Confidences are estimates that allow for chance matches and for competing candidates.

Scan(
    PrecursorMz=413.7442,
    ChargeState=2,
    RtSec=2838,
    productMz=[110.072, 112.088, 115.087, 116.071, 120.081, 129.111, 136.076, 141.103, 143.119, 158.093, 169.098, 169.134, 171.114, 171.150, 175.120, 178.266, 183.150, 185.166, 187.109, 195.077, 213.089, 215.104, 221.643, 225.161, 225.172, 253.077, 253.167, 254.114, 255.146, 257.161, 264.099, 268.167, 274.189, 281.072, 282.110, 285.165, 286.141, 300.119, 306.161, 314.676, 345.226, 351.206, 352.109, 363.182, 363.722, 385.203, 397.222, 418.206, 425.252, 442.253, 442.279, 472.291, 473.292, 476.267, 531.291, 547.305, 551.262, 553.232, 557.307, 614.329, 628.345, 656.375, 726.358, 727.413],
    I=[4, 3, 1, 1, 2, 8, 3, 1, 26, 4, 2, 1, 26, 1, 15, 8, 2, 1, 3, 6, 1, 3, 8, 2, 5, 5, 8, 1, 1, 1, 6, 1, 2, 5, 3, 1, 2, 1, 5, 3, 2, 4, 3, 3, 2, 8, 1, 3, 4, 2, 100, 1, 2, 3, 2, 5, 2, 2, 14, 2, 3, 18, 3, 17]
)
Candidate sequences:
1. VAVDPAVR - 0.99
Elemental formula: C36H63N11O11 | Calculated mass: 825.4709 Da | Matched intensity: 65% | Bond coverage: 7 of 7 | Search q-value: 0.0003 | Protein match: Hypothetical conserved protein (RHE_CH03798, Q2K3P0) | Measured neutral mass: 825.474 Da | Residues the ladder does not order: none
Annotated peaks:
ion	m/z
y4	442.279
a2	143.119
b2	171.114
y6	656.375
y7	727.413
y1	175.120
y5	557.307
y4(2+)	221.643
y4-NH3	425.252
y1-NH3	158.093
internal VD	215.104
immonium R-NH3	112.088
internal VD-CO	187.109
internal PA	169.098
internal AVD	286.141
y2	274.189
y3	345.226
internal PAV	268.167
y2-NH3	257.161
internal DP	213.089
internal PA-CO	141.103

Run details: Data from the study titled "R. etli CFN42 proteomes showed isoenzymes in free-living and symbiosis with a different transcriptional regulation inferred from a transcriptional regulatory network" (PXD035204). Material from Rhizobium etli CFN 42 was analysed. The sample: strain: CFN42; material: bacteroids from root nodules; setting: symbiosis with Phaseolus vulgaris; time: 18 days post-inoculation. Digestion protease: trypsin. The spectra come from LTQ, and fragmentation was by HCD.